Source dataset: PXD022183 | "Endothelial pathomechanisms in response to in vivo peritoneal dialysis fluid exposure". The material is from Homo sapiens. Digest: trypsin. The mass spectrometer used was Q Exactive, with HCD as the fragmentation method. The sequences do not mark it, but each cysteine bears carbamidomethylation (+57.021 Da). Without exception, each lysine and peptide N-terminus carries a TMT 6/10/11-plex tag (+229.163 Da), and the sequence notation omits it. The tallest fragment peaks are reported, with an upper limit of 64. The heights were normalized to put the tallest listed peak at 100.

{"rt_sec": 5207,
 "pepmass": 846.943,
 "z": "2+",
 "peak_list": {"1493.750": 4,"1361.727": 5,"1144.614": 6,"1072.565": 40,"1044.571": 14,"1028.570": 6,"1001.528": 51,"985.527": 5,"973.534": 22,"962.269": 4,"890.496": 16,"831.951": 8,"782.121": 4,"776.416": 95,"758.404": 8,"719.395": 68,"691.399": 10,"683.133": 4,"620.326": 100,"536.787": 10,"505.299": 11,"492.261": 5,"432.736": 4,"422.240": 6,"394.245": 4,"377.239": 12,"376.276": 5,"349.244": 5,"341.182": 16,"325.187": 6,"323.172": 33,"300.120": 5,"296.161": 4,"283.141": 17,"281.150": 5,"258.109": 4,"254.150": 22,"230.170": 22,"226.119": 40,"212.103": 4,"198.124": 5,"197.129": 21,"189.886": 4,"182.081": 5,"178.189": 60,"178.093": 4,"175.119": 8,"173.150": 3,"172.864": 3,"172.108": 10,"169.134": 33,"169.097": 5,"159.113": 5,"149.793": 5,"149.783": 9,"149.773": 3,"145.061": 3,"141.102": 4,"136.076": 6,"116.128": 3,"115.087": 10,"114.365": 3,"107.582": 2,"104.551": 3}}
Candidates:
- FQDVGPQAPVGSVY (99%)
PTMs: only the fixed ones
Molecular formula: C75[13C]4H118N17[15N]O23
Explained intensity: 70%
Bonds covered: 9 of 13
Protein match: Drebrin-like protein (DBNL, Q9UJU6)
Location: 149-162
Neutral mass: 1691.871 Da
Residues whose order the peaks leave open: P6-Q7, P9-S12
Fragment matches:
* 136.076 = immonium Y
* 141.102 = internal AP-CO
* 145.061 = internal GS
* 169.097 = internal AP
* 169.134 = internal PV-CO
* 182.081 = y(1)
* 197.129 = internal PV
* 198.124 = internal PQ-CO
* 226.119 = internal PQ
* 230.170 = whole tag
* 254.150 = internal VGP
* 281.150 = y(2)
* 283.141 = internal GPQ
* 325.187 = internal APVG
* 341.182 = internal PVGS
* 349.244 = a(1)
* 377.239 = b(1)
* 505.299 = b(2)
* 620.326 = b(3)
* 691.399 = a(4)
* 719.395 = b(4)
* 758.404 = b(5)-H2O
* 776.416 = b(5)
* 973.534 = a(7)
* 1001.528 = b(7)
* 1044.571 = a(8)
* 1072.565 = b(8)